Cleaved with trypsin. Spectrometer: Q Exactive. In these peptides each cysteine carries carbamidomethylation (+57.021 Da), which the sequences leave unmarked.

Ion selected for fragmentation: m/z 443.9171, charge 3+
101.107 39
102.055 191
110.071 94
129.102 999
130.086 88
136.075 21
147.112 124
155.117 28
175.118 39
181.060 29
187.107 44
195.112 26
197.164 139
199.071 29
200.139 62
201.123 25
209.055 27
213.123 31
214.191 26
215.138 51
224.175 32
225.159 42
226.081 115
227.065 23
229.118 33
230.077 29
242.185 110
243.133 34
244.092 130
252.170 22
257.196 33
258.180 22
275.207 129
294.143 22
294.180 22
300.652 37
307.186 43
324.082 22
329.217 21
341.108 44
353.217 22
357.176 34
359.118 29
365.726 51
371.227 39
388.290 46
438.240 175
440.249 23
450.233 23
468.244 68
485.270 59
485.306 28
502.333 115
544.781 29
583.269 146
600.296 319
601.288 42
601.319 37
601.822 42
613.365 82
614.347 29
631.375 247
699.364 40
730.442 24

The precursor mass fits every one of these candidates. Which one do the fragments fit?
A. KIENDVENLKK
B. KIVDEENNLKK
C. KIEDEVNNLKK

A, that is, KIENDVENLKK.

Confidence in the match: near certain, 99%
Identified fragments: a(1)+ = 101.107; imm E = 102.055; y(1)-H2O+ = 129.102; y(1)-NH3+ = 130.086; y(1)+ = 147.112; internal VE-CO = 201.123; a(2)+ = 214.191; internal IE-CO = 215.138; b(2)-H2O+ = 224.175; b(2)-NH3+ = 225.159; internal EN-H2O = 226.081; internal VE = 229.118; internal ND = 230.077; b(2)+ = 242.185; internal IE = 243.133; internal EN = 244.092; y(2)-H2O+ = 257.196; y(2)-NH3+ = 258.180; y(2)+ = 275.207; b(5)++ = 300.652; y(5)-H2O++ = 307.186; internal END-H2O = 341.108; b(3)-H2O+ = 353.217; internal IEN = 357.176; internal END = 359.118; y(6)++ = 365.726; b(3)+ = 371.227; y(3)+ = 388.290; precursor-NH3+++ = 438.240; b(4)-NH3+ = 468.244; b(4)+ = 485.270; y(4)-NH3+ = 485.306; y(4)+ = 502.333; y(9)++ = 544.781; b(5)-NH3+ = 583.269; b(5)+ = 600.296; y(10)++ = 601.319; y(10)++ isotope = 601.822; y(5)-H2O+ = 613.365; y(5)-NH3+ = 614.347; y(5)+ = 631.375; b(6)+ = 699.364; y(6)+ = 730.442